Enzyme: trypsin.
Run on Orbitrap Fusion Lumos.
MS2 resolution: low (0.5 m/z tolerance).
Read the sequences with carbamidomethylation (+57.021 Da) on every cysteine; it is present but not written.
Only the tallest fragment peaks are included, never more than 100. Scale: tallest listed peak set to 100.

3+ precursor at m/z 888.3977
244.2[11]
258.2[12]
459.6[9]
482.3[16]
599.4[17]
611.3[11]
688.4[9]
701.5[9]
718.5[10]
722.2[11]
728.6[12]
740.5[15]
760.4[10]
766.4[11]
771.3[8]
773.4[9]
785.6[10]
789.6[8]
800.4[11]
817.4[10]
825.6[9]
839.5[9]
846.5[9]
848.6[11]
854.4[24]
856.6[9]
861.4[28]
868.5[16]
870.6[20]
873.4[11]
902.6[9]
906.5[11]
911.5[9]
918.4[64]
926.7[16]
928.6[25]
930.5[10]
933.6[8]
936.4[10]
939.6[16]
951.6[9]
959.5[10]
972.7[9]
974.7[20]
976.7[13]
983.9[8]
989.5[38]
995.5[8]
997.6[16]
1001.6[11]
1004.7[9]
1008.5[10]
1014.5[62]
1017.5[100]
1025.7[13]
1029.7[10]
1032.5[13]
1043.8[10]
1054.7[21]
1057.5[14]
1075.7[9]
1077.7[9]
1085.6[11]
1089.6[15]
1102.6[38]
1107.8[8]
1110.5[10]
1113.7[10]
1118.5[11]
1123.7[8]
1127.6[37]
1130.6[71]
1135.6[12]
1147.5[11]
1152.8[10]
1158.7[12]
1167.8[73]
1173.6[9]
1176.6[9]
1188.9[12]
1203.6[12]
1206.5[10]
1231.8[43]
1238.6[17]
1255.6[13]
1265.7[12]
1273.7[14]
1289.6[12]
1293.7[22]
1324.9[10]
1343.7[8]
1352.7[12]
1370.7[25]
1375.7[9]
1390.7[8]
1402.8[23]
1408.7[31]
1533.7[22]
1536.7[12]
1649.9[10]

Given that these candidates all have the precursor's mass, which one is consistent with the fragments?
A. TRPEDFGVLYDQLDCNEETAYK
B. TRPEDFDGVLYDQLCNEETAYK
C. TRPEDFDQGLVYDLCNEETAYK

Candidate B, TRPEDFDGVLYDQLCNEETAYK. Totals of matched b and y ions: 16 for A, 25 for B and 16 for C.

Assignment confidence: very likely, 90%
What each peak is:
482.3  y4
611.3  y5
740.5  y6
854.4  y7
1014.5  y8
1127.6  y9
1255.6  y10
1370.7  y11
1533.7  y12
873.4  y14++
959.5  y16++
1203.6  y20++
258.2  b2
599.4  b5
861.4  b7
918.4  b8
1017.5  b9
1130.6  b10
1293.7  b11
1408.7  b12
1536.7  b13
1649.9  b14
825.6  b14++
1110.5  y9-NH3
1238.6  y10-NH3
1390.7  b12-H2O
989.5  a9
1102.6  a10